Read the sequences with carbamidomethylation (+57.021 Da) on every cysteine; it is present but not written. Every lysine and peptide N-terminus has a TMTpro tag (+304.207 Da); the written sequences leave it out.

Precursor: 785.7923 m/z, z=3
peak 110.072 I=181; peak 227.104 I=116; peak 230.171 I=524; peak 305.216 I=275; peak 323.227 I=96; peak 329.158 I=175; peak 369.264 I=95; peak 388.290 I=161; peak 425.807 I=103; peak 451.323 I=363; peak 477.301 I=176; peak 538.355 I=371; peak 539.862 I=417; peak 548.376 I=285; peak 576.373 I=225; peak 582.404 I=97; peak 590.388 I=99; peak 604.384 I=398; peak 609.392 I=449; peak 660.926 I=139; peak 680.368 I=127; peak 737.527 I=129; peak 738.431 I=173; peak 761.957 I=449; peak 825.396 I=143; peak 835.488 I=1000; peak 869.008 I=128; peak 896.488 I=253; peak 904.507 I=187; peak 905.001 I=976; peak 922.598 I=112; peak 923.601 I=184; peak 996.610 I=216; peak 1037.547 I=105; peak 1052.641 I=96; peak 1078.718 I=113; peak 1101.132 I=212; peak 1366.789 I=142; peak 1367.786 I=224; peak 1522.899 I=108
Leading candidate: LKVEELALQSM(+15.99)INSR
Confidence: 0.85
Runners-up: something else (0.15)
PTMs: oxidation on M11; Molecular formula: C90[13C]14H181N23[15N]4O31S; Monoisotopic mass: 2354.3489 Da; Intensity explained: 15%; Backbone bonds with an ion: 4 of 14; Protein match: snRNA-activating protein complex subunit 5 (Snapc5, Q8R2K7); Residues: 29-43; Protein's organism: Mus musculus; Precursor neutral mass: 2354.355 Da; Residues the ladder does not order: L1-K2, V3-E4, A7-R15
Identified fragments:
whole tag: 305.216
b(2)^2+: 425.807
b(4)^2+: 539.862
b(5)^2+: 604.384
b(6)^2+: 660.926
b(4): 1078.718
Further peaks fit a co-eluting peptide: KLLDELSDPEASK (3+), giving y(1) 451.323, y(2) 538.355, y(3) 609.392, y(4) 738.431, y(5) 835.488, y(7) 1037.547, b(8) 1522.899

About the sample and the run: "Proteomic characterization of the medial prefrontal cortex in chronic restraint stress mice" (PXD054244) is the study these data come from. The sample material stems from Mus musculus. Sample details: material: medial prefrontal cortex. Digestion of the proteins employed trypsin. The mass spectrometer was Orbitrap Fusion Lumos.